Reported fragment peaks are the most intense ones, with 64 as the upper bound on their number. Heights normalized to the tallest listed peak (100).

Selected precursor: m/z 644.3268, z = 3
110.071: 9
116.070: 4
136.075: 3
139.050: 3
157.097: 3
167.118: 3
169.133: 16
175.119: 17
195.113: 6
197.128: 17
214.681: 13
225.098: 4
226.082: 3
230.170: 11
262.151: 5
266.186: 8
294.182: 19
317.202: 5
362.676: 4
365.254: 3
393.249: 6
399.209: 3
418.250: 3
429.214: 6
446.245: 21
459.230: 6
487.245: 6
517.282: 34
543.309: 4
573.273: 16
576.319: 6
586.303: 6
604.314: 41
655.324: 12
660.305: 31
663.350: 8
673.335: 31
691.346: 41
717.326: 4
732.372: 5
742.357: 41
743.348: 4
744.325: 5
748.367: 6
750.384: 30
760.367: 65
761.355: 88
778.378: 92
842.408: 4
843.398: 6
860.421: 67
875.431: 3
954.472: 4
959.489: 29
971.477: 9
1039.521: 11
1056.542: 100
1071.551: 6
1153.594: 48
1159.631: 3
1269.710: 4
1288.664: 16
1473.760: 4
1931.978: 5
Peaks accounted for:
ion	m/z
y1	175.119
y2	262.151
y3	399.209
y5	573.273
y6	660.305
y7	761.355
y8	860.421
y9	959.489
y10	1056.542
y11	1153.594
b1	317.202
b2	446.245
b3	517.282
b4	604.314
b5	691.346
b6	778.378
b7	875.431
b9	1071.551
y7-H2O	743.348
y7-NH3	744.325
y8-H2O	842.408
y8-NH3	843.398
y10-NH3	1039.521
y13-H2O^2	655.324
b4-H2O	586.303
b5-H2O	673.335
b6-H2O	760.367
b8-H2O	954.472
a2	418.250
a4	576.319
a5	663.350
a6	750.384
int PP-CO	167.118
int PV-CO	169.133
int PP	195.113
int PV	197.128
int SH	225.098
int PPV	294.182
int PPVV	393.249
imm H	110.071
whole tag	230.170
Possible identities:
- [TMT6plex]-SEASSSPPVVTSSSHSR, high
Calculated monoisotopic mass: 1929.9595 Da; Share of listed intensity explained: 85%; Source protein: Transcription factor SOX-2 (SOX2, P48431); Protein positions: 246-262; Protein's organism: Homo sapiens; Neutral mass: 1929.959 Da

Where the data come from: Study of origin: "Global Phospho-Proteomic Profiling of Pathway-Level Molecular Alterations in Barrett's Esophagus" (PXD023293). This sample is of Homo sapiens origin. Sample details: material: esophageal biopsy; multiplexed: Barrett's esophagus, paired adjacent normal and non-Barrett's control biopsies. Digestion was done with trypsin. Measurements were performed with Q Exactive HF-X as the instrument. Processing: isotope clusters collapsed and converted to charge 1; other peaks left as measured.